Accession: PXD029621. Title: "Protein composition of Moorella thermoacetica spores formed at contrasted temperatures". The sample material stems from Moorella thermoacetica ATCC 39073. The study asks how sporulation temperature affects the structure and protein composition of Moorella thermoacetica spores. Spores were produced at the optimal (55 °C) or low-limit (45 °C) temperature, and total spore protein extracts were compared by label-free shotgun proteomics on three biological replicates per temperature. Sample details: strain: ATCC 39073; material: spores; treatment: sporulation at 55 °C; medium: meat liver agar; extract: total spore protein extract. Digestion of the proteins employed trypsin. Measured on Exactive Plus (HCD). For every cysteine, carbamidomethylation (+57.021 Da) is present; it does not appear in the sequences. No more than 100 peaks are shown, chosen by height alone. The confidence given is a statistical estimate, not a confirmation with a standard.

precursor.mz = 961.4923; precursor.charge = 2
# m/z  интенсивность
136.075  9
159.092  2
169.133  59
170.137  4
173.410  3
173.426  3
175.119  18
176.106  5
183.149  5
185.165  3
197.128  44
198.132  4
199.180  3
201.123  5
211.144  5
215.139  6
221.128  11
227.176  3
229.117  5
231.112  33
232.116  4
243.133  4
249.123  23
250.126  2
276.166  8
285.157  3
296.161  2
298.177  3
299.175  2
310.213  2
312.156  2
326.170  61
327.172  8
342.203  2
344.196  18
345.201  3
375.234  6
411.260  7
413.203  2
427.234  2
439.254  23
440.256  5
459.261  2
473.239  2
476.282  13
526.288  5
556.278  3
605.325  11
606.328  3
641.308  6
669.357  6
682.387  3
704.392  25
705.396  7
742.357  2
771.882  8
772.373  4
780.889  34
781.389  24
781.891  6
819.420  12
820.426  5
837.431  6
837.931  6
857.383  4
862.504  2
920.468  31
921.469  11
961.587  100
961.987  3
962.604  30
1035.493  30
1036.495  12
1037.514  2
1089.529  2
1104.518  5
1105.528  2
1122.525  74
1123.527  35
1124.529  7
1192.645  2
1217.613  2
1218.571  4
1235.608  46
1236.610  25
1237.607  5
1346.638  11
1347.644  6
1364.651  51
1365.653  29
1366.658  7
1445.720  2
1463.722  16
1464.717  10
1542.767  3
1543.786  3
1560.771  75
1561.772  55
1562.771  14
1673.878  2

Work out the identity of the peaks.
175.119: y1, 276.166: y2, 375.234: y3, 476.282: y4, 605.325: y5, 704.392: y6, 819.420: y7, 920.468: y8, 1035.493: y9, 1122.525: y10, 1235.608: y11, 1364.651: y12, 1463.722: y13, 1560.771: y14, 780.889: y14^2+, 837.431: y15^2+, 249.123: b2, 459.261: b4, 1104.518: y10-H2O, 1346.638: y12-H2O, 1445.720: y13-H2O, 1542.767: y14-H2O, 771.882: y14-H2O^2+, 772.373: y14-NH3^2+, 231.112: b2-H2O, 344.196: b3-H2O, 669.357: b6-H2O, 221.128: a2, 169.133: internal-PV-CO, 183.149: internal-IP-CO, 197.128: internal-PV, 201.123: internal-LS, 211.144: internal-IP, 215.139: internal-TI, 229.117: internal-VE, 243.133: internal-EL, 310.213: internal-IPV, 326.170: internal-PVE, 342.203: internal-VEL, 411.260: internal-TIPV, 439.254: internal-IPVE, 526.288: internal-PVELS, 170.137: internal-PV-CO M+1, 198.132: internal-PV M+1, 232.116: b2-H2O M+1, 250.126: b2 M+1, 327.172: internal-PVE M+1, 345.201: b3-H2O M+1, 440.256: internal-IPVE M+1, 606.328: y5 M+1, 705.396: y6 M+1, 781.389: y14^2+ M+1, 781.891: y14^2+ M+2, 820.426: y7 M+1, 837.931: y15^2+ M+1, 921.469: y8 M+1, 1036.495: y9 M+1, 1105.528: y10-H2O M+1, 1123.527: y10 M+1, 1124.529: y10 M+2, 1236.610: y11 M+1, 1237.607: y11 M+2, 1347.644: y12-H2O M+1, 1365.653: y12 M+1, 1366.658: y12 M+2, 1464.717: y13 M+1, 1561.772: y14 M+1, 1562.771: y14 M+2

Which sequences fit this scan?
FTIPVELSDTDVETVTR (99%)

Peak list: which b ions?
b2 and b4.

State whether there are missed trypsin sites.
No missed cleavages.

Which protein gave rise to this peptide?
BREX system P-loop protein BrxC (Moth_2242, Q2RGB0), residues 321 to 337; it is shared, with other genes numbering 1.

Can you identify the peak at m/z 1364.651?
The signal at m/z 1364.651 is annotated y12: the last 12 residues (ELSDTDVETVTR), charge 1+.